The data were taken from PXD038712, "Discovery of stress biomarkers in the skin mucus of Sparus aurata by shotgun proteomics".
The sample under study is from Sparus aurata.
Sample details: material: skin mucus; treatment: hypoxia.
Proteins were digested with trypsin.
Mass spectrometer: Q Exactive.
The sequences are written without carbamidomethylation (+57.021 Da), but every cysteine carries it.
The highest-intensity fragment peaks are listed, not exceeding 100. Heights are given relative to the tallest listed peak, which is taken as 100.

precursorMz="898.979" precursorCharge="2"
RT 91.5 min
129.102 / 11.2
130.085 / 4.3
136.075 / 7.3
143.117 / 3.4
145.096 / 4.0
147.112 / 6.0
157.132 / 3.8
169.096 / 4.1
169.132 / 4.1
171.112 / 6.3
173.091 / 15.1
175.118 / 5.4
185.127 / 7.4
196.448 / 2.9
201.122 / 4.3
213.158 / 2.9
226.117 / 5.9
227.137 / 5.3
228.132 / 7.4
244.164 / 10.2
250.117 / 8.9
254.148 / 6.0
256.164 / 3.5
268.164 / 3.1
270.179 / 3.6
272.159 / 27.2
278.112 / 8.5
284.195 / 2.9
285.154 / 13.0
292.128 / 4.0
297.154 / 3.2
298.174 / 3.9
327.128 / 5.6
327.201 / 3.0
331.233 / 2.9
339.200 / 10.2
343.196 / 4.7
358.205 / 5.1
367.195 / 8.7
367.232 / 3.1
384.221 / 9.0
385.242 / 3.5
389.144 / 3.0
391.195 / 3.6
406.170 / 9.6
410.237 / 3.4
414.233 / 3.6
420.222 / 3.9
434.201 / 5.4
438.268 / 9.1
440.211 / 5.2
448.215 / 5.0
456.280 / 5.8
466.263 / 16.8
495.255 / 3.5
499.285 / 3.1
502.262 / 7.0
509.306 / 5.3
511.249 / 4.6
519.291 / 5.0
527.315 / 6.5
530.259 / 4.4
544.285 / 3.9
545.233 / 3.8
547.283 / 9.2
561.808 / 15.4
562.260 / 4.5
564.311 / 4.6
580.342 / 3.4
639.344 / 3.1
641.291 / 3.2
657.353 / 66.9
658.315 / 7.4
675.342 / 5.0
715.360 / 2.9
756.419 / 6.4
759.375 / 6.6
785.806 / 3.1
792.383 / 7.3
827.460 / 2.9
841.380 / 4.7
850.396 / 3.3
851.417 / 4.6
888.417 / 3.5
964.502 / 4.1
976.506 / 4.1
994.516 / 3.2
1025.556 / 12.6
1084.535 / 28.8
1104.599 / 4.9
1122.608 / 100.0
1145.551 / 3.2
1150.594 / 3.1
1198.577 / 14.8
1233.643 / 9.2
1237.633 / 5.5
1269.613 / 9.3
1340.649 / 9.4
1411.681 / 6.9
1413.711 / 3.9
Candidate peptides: {"VGINYQPPTAVPGGDLAK": "99%"}
Elemental formula: C81H129N21O25; Calculated monoisotopic mass: 1795.9468 Da; Bond coverage: 10 of 17; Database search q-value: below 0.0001; From protein: Tubulin alpha chain (tuba5, A0A671U7Z7); Residues: 354-371; Taxon: Sparus aurata; Precursor neutral mass: 1795.943 Da; Stretches of unproven order: V1-I3, P8-T9, P12-D15, L16-A17
Peak assignments: a2 (129.102), y1-NH3 (130.085), imm Y (136.075), internal GI-CO (143.117), internal TA-CO (145.096), y1 (147.112), internal LA-CO (157.132), internal GI (171.112), internal TA (173.091), internal LA (185.127), y2-NH3 (201.122), internal QP (226.117), internal IN (228.132), internal NY-CO (250.117), internal VPG (254.148), internal AVP (268.164), b3 (270.179), internal TAV (272.159), internal NY (278.112), internal GIN (285.154), internal YQ (292.128), internal PGGD (327.128), y3 (331.233), b4-NH3 (367.195), b4 (384.221), internal INY (391.195), internal NYQ (406.170), y9^2 (414.233), internal PGGDL (440.211), internal GINY (448.215), internal PPTAV (466.263), internal PGGDLA (511.249), a5 (519.291), b5-NH3 (530.259), b5 (547.283), y12^2 (561.808), y7-H2O (639.344), y7 (657.353), b6-NH3 (658.315), b6 (675.342), y8 (756.419), y9 (827.460), y11 (1025.556), y12-H2O (1104.599), y12 (1122.608), y13-NH3 (1233.643)